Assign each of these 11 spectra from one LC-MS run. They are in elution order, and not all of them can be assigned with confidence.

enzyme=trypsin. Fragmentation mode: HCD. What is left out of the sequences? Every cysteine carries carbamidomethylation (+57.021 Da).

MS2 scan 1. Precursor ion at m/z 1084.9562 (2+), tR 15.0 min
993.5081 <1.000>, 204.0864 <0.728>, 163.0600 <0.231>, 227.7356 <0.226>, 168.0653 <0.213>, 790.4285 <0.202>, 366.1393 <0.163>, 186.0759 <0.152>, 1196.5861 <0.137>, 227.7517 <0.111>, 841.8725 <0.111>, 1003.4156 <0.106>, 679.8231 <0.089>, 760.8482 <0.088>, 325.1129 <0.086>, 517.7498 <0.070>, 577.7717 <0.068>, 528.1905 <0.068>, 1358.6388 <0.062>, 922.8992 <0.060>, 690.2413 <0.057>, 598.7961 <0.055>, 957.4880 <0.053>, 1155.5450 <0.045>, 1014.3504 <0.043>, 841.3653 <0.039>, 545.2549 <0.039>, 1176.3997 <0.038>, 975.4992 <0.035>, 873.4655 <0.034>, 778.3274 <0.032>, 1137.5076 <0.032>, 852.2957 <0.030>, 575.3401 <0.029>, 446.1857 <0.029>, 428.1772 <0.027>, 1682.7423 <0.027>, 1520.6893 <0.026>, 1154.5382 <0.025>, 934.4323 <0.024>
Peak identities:
- y5, 575.3401
- b4, 446.1857
- b5 +V, 545.2549
- b4-H2O, 428.1772
- ox HexNAc-2H2O, 168.0653
- ox HexNAc-H2O, 186.0759
- ox HexNAc, 204.0864
- ox HexHexNAc, 366.1393
- ox Hex2HexNAc, 528.1905
- Y2++, 598.7961
- Y3++, 679.8231
- Y4++, 760.8482
- Y0, 790.4285
- Y5++, 841.8725
- Y1, 993.5081
- Y2, 1196.5861
- Y3, 1358.6388
- Y4, 1520.6893
- Y5, 1682.7423
Best candidate: N[Glycan:HexNAc2Hex6]TTEVVK (90%)

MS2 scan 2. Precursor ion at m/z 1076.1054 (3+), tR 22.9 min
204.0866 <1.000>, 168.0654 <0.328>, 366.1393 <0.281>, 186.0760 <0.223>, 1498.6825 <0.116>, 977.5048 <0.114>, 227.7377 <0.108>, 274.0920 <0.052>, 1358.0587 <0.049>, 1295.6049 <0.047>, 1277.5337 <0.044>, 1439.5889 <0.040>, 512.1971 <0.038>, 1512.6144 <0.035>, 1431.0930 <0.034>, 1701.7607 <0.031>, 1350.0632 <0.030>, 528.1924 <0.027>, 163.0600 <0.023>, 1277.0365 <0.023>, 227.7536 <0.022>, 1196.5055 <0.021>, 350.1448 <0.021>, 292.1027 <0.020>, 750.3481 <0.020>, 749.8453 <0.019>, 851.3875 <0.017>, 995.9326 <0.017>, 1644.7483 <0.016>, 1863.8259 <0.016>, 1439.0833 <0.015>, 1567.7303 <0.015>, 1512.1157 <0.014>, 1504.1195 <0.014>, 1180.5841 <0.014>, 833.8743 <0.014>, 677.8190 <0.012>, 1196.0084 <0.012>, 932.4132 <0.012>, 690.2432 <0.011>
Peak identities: none made
Best candidate: not identified

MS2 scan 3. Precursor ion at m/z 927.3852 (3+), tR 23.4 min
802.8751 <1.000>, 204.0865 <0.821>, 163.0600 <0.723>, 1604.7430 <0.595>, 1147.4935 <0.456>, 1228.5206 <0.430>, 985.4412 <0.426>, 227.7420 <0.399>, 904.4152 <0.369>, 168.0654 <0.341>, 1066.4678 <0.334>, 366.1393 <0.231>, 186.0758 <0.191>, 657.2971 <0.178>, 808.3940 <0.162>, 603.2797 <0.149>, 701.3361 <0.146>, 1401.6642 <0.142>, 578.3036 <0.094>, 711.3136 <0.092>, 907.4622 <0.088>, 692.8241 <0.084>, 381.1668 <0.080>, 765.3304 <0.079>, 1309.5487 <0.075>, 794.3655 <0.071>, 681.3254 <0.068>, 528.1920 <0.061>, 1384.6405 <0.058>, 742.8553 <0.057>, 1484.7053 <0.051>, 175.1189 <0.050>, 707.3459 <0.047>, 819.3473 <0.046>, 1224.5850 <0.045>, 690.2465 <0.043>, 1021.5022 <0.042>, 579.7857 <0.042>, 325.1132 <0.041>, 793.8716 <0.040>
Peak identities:
- y1 +R, 175.1189
- y4 +FQQ, 578.3036
- y5 +E, 707.3459
- y6 +T, 808.3940
- y7 +V, 907.4622
- y8 +N, 1021.5022
- y9++ +H, 579.7857
- b3 +WGH, 381.1668
- ox HexNAc-2H2O, 168.0654
- ox HexNAc-H2O, 186.0758
- ox HexNAc, 204.0865
- ox HexHexNAc, 366.1393
- ox Hex2HexNAc, 528.1920
- Y2+++, 603.2797
- Y3+++, 657.2971
- Y0++, 701.3361
- Y4+++, 711.3136
- Y5+++, 765.3304
- Y1++, 802.8751
- Y2++, 904.4152
- Y3++, 985.4412
- Y4++, 1066.4678
- Y5++, 1147.4935
- Y0, 1401.6642
- Y1, 1604.7430
Best candidate: WGHNVTEFQQR plus an N-glycan near 1378 Da; its composition is open (90%)

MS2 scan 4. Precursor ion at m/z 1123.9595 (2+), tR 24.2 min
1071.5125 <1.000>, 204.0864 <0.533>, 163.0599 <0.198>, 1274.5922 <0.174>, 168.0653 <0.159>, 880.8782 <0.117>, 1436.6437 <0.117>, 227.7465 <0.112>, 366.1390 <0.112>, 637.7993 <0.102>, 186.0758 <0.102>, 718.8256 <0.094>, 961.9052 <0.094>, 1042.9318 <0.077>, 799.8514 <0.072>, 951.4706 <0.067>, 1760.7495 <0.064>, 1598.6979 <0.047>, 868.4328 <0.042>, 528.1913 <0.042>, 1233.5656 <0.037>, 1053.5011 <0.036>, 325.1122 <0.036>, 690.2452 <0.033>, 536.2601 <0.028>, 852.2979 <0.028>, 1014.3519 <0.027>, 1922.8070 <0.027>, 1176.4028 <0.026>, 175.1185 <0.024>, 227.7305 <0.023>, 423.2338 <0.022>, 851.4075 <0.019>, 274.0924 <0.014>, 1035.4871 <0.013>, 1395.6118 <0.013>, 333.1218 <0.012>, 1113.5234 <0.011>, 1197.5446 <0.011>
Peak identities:
- y1 +R, 175.1185
- y3 +TF, 423.2338
- b3 +MSN, 333.1218
- ox HexNAc-2H2O, 168.0653
- ox HexNAc-H2O, 186.0758
- ox HexNAc, 204.0864
- ox HexHexNAc, 366.1390
- ox Hex2HexNAc, 528.1913
- Y1++, 536.2601
- Y2++, 637.7993
- Y3++, 718.8256
- Y4++, 799.8514
- Y0, 868.4328
- Y5++, 880.8782
- Y1, 1071.5125
- Y2, 1274.5922
- Y3, 1436.6437
- Y4, 1598.6979
- Y5, 1760.7495
Best candidate: MSN[Glycan:HexNAc2Hex6]ITFR (90%)

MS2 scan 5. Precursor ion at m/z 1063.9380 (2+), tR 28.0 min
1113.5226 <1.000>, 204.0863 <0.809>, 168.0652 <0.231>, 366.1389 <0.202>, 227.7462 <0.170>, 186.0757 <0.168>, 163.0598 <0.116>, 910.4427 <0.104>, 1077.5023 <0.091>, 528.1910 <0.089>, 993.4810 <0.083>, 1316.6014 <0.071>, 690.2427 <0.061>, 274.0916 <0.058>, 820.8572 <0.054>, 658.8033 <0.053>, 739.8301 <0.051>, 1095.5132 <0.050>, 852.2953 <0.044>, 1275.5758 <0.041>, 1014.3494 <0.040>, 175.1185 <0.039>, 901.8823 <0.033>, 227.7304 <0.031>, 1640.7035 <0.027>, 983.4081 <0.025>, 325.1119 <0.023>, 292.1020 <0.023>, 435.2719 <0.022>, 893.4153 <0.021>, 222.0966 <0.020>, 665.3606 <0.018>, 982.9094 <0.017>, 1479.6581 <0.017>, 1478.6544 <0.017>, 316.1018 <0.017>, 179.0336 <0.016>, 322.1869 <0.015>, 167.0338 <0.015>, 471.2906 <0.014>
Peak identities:
- y1 +R, 175.1185
- y2 +F, 322.1869
- y3 +I, 435.2719
- y5 +TE, 665.3606
- ox HexNAc-2H2O, 168.0652
- ox HexNAc-H2O, 186.0757
- ox HexNAc, 204.0863
- ox HexHexNAc, 366.1389
- ox Hex2HexNAc, 528.1910
- Y2++, 658.8033
- Y3++, 739.8301
- Y4++, 820.8572
- Y5++, 901.8823
- Y0, 910.4427
- Y1, 1113.5226
- Y2, 1316.6014
- Y3, 1478.6544
- Y4, 1640.7035
- Y3 M+1, 1479.6581
Best candidate: NMTEIFR plus an N-glycan near 1216 Da; its composition is open (90%)

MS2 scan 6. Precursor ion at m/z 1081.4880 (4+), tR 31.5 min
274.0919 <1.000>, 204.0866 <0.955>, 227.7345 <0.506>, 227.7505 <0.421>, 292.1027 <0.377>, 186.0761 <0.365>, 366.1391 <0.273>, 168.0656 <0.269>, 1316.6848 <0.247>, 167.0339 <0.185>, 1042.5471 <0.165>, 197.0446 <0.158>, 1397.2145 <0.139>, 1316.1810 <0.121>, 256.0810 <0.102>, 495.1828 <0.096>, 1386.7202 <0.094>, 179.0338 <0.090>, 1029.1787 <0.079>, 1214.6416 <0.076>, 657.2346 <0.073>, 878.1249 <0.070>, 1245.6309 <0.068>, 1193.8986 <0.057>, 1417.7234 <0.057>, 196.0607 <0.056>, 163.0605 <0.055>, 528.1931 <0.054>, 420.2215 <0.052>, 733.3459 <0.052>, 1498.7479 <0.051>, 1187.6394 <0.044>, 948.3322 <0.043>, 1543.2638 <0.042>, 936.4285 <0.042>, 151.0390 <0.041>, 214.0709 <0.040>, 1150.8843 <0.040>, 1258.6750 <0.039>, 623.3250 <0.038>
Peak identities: none made
Best candidate: no peptide assigned

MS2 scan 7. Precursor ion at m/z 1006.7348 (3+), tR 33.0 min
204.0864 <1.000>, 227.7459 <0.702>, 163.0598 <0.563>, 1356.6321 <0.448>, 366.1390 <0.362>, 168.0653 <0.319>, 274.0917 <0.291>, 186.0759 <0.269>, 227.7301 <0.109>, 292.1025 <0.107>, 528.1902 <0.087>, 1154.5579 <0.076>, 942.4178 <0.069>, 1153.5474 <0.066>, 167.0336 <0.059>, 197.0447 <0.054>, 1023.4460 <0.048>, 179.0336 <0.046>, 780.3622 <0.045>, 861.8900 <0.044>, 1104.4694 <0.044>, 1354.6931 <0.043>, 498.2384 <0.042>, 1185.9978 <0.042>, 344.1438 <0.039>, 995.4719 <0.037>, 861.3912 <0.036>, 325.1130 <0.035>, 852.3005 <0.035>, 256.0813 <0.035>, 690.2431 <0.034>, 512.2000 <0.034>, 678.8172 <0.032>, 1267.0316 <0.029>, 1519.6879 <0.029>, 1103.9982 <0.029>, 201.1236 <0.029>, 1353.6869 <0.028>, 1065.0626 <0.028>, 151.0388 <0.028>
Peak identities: none made
Best candidate: no confident match

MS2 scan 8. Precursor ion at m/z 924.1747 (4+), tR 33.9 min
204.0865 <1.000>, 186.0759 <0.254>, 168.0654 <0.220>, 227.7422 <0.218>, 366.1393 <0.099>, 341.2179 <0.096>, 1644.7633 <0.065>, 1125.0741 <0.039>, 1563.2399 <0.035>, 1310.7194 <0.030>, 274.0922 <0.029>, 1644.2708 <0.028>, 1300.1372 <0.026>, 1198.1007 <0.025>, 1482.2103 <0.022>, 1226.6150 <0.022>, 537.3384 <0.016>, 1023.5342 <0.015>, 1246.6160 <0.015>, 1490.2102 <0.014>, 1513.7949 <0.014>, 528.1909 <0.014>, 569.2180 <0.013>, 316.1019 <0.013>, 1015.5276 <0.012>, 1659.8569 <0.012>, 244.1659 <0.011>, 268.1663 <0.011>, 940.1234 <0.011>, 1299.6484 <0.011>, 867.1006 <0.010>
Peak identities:
- y2 +PK, 244.1659
- y3 +P, 341.2179
- y5 +PV, 537.3384
- y11, 1246.6160
- b3-H2O, 268.1663
- ox HexNAc-2H2O, 168.0654
- ox HexNAc-H2O, 186.0759
- ox HexNAc, 204.0865
- ox HexHexNAc, 366.1393
- ox Hex2HexNAc, 528.1909
- Y0++, 1023.5342
- Y1++, 1125.0741
- Y1+Fuc++, 1198.1007
- Y2++, 1226.6150
- Y2+Fuc++, 1299.6484
Best candidate: VSVVN[Glycan:HexNAc5Hex3Fuc1]STLAEAHWDPVPPK (90%)

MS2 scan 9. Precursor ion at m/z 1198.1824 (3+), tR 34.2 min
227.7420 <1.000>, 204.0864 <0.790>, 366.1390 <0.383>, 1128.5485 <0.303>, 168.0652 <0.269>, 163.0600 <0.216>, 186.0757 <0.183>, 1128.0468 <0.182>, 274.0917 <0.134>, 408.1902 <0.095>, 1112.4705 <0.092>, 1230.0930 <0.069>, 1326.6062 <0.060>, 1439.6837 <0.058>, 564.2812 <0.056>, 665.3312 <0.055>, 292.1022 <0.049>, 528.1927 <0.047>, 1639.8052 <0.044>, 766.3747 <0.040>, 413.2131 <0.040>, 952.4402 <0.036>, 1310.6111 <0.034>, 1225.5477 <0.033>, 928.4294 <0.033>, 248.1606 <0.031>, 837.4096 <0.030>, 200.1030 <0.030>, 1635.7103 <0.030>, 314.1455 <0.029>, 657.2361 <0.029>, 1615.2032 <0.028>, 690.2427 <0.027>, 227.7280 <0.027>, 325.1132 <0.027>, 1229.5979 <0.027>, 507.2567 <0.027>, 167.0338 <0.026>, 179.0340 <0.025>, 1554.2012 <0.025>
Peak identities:
- y2 +TK, 248.1606
- y3 +C, 408.1902
- y4 +V, 507.2567
- y5 +G, 564.2812
- y6 +T, 665.3312
- y7 +T, 766.3747
- y8 +A, 837.4096
- y9 +D, 952.4402
- y10 +C, 1112.4705
- y11 +L, 1225.5477
- y12 +T, 1326.6062
- y13 +L, 1439.6837
- y15 +SI, 1639.8052
- b2 +AQ, 200.1030
- b3 +N, 314.1455
- b4 +V, 413.2131
- ox HexNAc-2H2O, 168.0652
- ox HexNAc-H2O, 186.0757
- ox HexNAc, 204.0864
- ox HexHexNAc, 366.1390
- ox Hex2HexNAc, 528.1927
- Y1++, 1128.0468
- Y2++, 1229.5979
- Y3++, 1310.6111
- Y1++ M+1, 1128.5485
- Y2++ M+1, 1230.0930
Best candidate: AQNVSILTLCDATTGVCTK, glycosylated (about 1541 Da of glycan, composition uncertain) (90%)

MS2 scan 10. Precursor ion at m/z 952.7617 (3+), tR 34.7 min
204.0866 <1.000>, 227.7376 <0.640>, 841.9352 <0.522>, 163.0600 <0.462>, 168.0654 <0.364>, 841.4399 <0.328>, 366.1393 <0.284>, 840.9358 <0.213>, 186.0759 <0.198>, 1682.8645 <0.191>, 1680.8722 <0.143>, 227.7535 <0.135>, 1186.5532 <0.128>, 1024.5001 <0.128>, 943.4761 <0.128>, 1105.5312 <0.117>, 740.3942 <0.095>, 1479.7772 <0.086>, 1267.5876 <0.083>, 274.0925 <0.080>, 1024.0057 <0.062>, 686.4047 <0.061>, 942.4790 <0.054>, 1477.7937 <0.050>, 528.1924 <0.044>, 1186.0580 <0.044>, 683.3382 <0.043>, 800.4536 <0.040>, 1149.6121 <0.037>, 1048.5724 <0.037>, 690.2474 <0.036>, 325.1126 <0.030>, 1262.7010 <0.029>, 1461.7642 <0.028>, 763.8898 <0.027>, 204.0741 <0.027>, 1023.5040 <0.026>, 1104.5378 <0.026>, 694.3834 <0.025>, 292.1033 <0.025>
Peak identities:
- y6, 686.4047
- y7 +N, 800.4536
- y9 +TF, 1048.5724
- y10 +T, 1149.6121
- y11 +L, 1262.7010
- ox HexNAc-2H2O, 168.0654
- ox HexNAc-H2O, 186.0759
- ox HexNAc, 204.0866
- ox HexHexNAc, 366.1393
- ox Hex2HexNAc, 528.1924
- Y1++, 840.9358
- Y2++, 942.4790
- Y3++, 1023.5040
- Y4++, 1104.5378
- Y0, 1477.7937
- Y1, 1680.8722
- Y1++ M+1, 841.4399
- Y1++ M+2, 841.9352
- Y3++ M+1, 1024.0057
- Y3++ M+2, 1024.5001
Best candidate: TNLTTFNPSILEK with an N-glycan of about 1378 Da, composition not settled (90%)

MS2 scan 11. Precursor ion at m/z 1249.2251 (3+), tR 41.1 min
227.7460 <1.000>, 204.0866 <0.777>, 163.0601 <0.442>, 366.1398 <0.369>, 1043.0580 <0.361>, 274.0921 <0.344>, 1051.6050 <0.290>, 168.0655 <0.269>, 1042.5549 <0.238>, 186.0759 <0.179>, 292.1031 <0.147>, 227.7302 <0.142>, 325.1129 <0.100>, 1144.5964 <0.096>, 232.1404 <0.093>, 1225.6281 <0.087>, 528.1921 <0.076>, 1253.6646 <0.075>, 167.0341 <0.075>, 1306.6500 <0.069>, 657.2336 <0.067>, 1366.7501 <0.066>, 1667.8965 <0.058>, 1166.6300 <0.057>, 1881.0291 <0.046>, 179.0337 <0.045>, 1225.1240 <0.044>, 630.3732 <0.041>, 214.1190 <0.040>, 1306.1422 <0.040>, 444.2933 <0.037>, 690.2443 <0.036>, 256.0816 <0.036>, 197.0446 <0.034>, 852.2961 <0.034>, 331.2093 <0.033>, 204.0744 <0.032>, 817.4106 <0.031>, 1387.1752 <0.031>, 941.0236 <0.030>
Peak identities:
- y2 +GR, 232.1404
- y3 +V, 331.2093
- y4 +L, 444.2933
- y5 +W, 630.3732
- y9, 1051.6050
- y10 +D, 1166.6300
- y11 +S, 1253.6646
- y12 +L, 1366.7501
- b2 +NV, 214.1190
- ox HexNAc-2H2O, 168.0655
- ox HexNAc-H2O, 186.0759
- ox HexNAc, 204.0866
- ox HexHexNAc, 366.1398
- ox Hex2HexNAc, 528.1921
- Y0++, 941.0236
- Y1++, 1042.5549
- Y3++, 1225.1240
- Y4++, 1306.1422
- Y5++, 1387.1752
- Y0, 1881.0291
- Y1++ M+1, 1043.0580
- Y3++ M+1, 1225.6281
- Y4++ M+1, 1306.6500
Best candidate: NVTTVLSDPNPIWLVGR plus an N-glycan near 1865 Da; its composition is open (90%)